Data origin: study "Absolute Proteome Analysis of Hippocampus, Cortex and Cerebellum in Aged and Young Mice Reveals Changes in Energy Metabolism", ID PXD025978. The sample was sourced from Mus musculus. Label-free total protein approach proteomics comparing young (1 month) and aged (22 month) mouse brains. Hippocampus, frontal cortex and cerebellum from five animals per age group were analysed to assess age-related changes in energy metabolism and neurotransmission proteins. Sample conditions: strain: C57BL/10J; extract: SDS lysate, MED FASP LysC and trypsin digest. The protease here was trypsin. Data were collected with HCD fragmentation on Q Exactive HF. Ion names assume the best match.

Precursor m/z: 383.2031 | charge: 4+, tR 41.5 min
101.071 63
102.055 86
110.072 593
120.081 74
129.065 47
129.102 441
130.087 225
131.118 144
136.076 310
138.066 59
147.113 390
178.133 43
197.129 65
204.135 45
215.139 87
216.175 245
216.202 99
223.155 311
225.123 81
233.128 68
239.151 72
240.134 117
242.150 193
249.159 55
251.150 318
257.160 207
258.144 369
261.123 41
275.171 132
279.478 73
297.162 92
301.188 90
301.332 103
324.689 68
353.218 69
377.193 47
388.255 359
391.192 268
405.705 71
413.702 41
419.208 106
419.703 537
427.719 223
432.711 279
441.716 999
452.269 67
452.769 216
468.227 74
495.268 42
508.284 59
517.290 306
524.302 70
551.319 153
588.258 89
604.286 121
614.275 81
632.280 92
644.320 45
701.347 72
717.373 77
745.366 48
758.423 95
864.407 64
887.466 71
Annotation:
  147.113 y1
  275.171 y2
  388.255 y3
  551.319 y4
  324.689 y5++
  251.150 b2
  297.162 b5++
  391.192 b7++
  441.716 b8++
  129.102 y1-H2O
  130.087 y1-NH3
  257.160 y2-H2O
  258.144 y2-NH3
  864.407 b8-H2O
  432.711 b8-H2O++
  223.155 a2
  233.128 int PY-CO
  242.150 int LQ
  261.123 int PY
  101.071 Imm-Q
  110.072 Imm-H
  136.076 Imm-Y
Top hit: HLADRMGTPYLQK
Confidence in the match: 99%
Close rivals: -
Elemental formula: C67H108N20O19S
Calculated mass: 1528.7820 Da
Precursor mass error: +0.8 ppm
Protein's organism: Mus musculus
Neutral mass: 1528.783 Da
Residues the ladder does not order: H1-L2, A3-R5, M6-G7